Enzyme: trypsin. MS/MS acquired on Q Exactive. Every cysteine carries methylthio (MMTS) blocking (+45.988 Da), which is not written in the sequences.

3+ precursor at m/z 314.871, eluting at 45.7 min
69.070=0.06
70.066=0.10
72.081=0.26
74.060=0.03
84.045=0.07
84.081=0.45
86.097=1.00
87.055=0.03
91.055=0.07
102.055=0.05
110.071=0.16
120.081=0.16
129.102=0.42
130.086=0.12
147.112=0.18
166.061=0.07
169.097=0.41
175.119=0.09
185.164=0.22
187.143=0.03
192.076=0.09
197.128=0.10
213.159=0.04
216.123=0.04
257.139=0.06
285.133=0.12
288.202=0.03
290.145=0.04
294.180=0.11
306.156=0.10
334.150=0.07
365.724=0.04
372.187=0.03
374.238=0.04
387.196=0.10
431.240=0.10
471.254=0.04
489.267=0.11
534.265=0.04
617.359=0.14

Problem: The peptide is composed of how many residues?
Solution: Its length is 9 residues.

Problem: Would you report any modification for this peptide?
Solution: No, there is none to report.

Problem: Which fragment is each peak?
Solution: 147.112: y1 +K, 74.060: y1(2+), 374.238: y4 +GAV, 489.267: y5 +D, 617.359: y6 +K, 365.724: y7(2+) +L, 213.159: b2 +IV, 129.102: y1-H2O, 130.086: y1-NH3, 471.254: y5-H2O, 185.164: a2, 372.187: int. KDGA, 72.081: immonium V, 84.081: immonium K-NH3, 86.097: immonium L/I

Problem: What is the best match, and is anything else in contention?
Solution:
1. IVLKDGAVK, probability 99%

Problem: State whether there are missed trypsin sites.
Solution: Yes; the enzyme missed 1, after K4.

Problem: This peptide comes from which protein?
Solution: Threonine--tRNA ligase, cytoplasmic (THS1, P04801), residues 77 to 85.

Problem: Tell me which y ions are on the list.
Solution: y1, y4, y5, y6 and y7.

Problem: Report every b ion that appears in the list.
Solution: b2.